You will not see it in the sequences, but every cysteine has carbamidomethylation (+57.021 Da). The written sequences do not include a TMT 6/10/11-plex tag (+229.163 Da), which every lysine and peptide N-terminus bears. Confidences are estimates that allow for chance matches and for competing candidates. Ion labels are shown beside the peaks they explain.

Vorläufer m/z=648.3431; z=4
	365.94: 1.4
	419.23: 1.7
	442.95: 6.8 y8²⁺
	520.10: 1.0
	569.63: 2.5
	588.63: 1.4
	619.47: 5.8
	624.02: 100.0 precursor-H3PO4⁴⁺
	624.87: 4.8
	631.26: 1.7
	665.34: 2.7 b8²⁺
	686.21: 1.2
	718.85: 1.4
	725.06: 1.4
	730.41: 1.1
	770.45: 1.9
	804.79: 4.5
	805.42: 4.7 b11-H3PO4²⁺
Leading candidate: KDEWGLAAPIS(+79.97)PGPLTPM(+15.99)R, 90%
Elemental formula: C108[13C]8H187N26[15N]2O34PS; Share of listed intensity explained: 78%; Backbone bonds with an ion: 2 of 18; Protein's organism: Mus musculus; Stretches of unproven order: K1-A8, P9-S11, P12-R19

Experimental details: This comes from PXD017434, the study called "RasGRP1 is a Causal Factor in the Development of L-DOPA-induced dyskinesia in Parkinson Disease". The material is from Mus musculus. Sample conditions: material: striatum; treatment: L-DOPA; extract: phosphopeptide enrichment (Fe-NTA). Proteolysis was carried out with trypsin. Setup: Orbitrap Fusion, CID. Fragment masses are of low resolution, good to about 0.5 m/z.